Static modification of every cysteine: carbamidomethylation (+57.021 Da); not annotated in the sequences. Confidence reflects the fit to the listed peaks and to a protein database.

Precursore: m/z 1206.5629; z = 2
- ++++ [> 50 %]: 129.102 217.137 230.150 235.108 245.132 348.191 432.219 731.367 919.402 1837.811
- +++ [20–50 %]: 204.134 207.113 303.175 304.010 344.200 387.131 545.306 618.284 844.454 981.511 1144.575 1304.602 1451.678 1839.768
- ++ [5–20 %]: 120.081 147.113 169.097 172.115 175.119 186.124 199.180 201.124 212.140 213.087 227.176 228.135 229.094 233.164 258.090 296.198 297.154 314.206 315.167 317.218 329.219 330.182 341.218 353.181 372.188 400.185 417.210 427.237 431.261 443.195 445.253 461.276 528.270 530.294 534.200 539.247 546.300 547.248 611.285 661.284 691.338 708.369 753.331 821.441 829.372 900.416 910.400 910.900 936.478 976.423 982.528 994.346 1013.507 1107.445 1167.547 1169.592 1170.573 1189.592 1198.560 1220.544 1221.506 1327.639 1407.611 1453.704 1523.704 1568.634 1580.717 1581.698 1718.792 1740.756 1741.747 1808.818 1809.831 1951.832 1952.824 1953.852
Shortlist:
1) SFILNPCEFCYHIIADEQR | near certain, 99%
Chemical formula: C107H158N28O32S2
Calculated monoisotopic mass: 2411.1038 Da
Explained intensity: 52%
Cleavages seen: 17 of 18
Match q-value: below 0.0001
Neutral mass: 2411.111 Da
Order taken from the database: S1-F2
Peak identities:
  175.119 y1 +R
  303.175 y2 +Q
  432.219 y3 +E
  547.248 y4 +D
  618.284 y5 +A
  731.367 y6 +I
  844.454 y7 +I
  981.511 y8 +H
  1144.575 y9 +Y
  1304.602 y10 +C
  1451.678 y11 +F
  1580.717 y12 +E
  1740.756 y13 +C
  1837.811 y14 +P
  919.402 y14^2+
  1951.832 y15 +N
  976.423 y15^2+
  235.108 b2 +SF
  348.191 b3 +I
  461.276 b4 +L
  910.400 y14-H2O^2+
  330.182 b3-H2O
  207.113 a2
  199.180 internal-IL-CO
  227.176 internal-IL
  228.135 internal-LN
  258.090 internal-PC
  341.218 internal-ILN
  387.131 internal-PCE
  534.200 internal-PCEF
  120.081 imm(F)
  910.900 y14-H2O^2+ M+1
  1741.747 y13 M+1
  1952.824 y15 M+1

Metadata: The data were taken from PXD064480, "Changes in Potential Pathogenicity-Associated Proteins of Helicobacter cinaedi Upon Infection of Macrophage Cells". Sample origin: Helicobacter cinaedi CCUG 18818 = ATCC BAA-847. Bacterial cells lysed in SDS/urea, reduced with DTT, alkylated with iodoacetamide, trypsin digested, StageTip desalted; nanoLC on 50 cm C18 column, Q Exactive HF-X DDA top-15 HCD; Mascot and X! Tandem search. The digesting enzyme was trypsin.